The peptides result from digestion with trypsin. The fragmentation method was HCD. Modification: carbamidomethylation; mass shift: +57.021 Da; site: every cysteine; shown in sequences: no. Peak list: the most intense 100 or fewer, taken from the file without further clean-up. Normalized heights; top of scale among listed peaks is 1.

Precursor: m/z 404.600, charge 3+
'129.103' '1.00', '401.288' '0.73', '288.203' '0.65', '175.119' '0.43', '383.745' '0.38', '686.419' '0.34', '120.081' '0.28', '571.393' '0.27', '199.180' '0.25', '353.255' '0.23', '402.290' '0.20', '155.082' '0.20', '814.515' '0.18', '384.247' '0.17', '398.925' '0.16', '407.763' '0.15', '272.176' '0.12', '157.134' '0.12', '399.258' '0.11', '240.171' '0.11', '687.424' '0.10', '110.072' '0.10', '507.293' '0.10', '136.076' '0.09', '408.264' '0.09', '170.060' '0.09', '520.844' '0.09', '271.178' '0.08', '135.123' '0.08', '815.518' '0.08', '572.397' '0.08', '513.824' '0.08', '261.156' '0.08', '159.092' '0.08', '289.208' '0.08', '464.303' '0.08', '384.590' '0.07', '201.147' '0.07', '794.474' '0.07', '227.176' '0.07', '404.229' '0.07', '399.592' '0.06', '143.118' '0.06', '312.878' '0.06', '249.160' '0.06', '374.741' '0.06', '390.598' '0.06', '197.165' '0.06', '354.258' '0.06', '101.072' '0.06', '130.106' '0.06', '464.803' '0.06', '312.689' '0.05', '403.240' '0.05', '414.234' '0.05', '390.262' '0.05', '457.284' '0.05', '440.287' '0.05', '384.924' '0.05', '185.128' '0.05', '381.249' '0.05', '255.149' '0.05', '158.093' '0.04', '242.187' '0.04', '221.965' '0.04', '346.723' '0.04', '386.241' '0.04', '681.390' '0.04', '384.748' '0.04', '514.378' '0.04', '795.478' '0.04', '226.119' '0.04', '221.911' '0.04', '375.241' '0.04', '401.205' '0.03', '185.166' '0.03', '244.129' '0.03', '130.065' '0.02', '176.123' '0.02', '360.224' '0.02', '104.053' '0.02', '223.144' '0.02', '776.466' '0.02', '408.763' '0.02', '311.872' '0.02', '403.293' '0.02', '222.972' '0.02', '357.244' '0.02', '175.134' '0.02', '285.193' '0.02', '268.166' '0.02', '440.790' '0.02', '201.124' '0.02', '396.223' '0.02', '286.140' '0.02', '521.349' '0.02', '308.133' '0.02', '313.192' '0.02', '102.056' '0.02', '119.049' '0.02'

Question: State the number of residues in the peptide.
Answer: A total of 10 residues.

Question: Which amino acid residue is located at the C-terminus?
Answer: The residue is arginine (R).

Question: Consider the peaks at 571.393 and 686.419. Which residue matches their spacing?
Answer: Difference 115.026, in line with aspartate (D) (residue mass 115.027).

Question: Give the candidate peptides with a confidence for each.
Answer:
1. [Carbamyl]-KLIKDGLIIR, probability 99%

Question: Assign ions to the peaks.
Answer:
401.288	y(3)
288.203	y(2)
175.119	y(1)
686.419	y(6)
571.393	y(5)
199.180	int. LI-CO
402.290	y(3) isotope
814.515	y(7)
398.925	parent-NH3+++
407.763	y(7)++
272.176	y(7)+++
399.258	parent-NH3+++ isotope
687.424	y(6) isotope
408.264	y(7)++ isotope
520.844	y(9)++
271.178	y(2)-NH3
815.518	y(7) isotope
572.397	y(5) isotope
289.208	y(2) isotope
464.303	y(8)++
201.147	y(3)++
794.474	b(7)-NH3
227.176	int. LI
399.592	parent-NH3+++ 2nd isotope
464.803	y(8)++ isotope
312.689	b(5)-NH3++
414.234	int. IKDG
381.249	b(3)-NH3
158.093	y(1)-NH3
242.187	int. IK
681.390	b(6)-NH3
795.478	b(7)-NH3 isotope
244.129	int. KD
176.123	y(1) isotope
408.763	y(7)++ 2nd isotope
403.293	y(3) 2nd isotope
285.193	b(2)
268.166	b(2)-NH3
286.140	int. DGL
521.349	y(9)++ isotope
313.192	b(5)-NH3++ isotope